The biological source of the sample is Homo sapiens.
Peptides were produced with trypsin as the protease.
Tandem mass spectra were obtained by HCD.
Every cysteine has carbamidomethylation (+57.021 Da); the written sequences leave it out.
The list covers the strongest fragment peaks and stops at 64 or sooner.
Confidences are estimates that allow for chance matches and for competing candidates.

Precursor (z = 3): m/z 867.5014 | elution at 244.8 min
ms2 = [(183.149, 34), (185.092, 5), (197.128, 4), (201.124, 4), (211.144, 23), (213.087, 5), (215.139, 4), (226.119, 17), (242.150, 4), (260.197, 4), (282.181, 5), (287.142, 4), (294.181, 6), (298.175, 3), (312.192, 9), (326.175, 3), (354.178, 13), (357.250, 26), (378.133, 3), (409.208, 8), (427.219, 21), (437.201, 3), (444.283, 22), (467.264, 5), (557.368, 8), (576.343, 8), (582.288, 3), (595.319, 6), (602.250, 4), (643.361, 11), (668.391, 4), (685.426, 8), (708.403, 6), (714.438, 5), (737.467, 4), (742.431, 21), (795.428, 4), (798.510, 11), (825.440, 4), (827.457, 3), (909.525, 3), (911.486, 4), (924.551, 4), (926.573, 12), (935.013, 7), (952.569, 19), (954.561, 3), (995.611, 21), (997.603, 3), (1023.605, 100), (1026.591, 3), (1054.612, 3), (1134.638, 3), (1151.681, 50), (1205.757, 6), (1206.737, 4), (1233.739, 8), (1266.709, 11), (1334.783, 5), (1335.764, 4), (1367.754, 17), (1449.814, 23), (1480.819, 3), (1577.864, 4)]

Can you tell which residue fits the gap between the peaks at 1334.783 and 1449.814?
The distance between the peaks is 115.031, which fits the residue mass of aspartate (D), 115.027.

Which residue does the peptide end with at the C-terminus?
Lysine [K].

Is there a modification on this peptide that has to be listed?
Yes (acetylation on the N-terminus).

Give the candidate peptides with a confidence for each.
(+42.01)-MLSLRVPLAPITDPQQLQLSPLK [secure]

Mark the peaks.
260.20 → y2
357.25 → y3
444.28 → y4
557.37 → y5
685.43 → y6
798.51 → y7
926.57 → y8
1151.68 → y10
576.34 → y10^2+
1266.71 → y11
1367.75 → y12
287.14 → b2
643.36 → b5
742.43 → b6
952.57 → b8
1023.61 → b9
1233.74 → b11
1334.78 → b12
1449.81 → b13
668.39 → y6-NH3
714.44 → a6
995.61 → a9
183.15 → int. PL-CO
185.09 → int. SP
197.13 → int. VP
201.12 → int. LS
211.14 → int. PL
213.09 → int. DP
215.14 → int. IT
226.12 → int. PQ
242.15 → int. QL
282.18 → int. PLA
294.18 → int. PIT-H2O
298.18 → int. LSP
312.19 → int. PIT
354.18 → int. PQQ
427.22 → int. PITD
467.26 → int. PQQL
595.32 → int. PQQLQ
708.40 → int. PQQLQL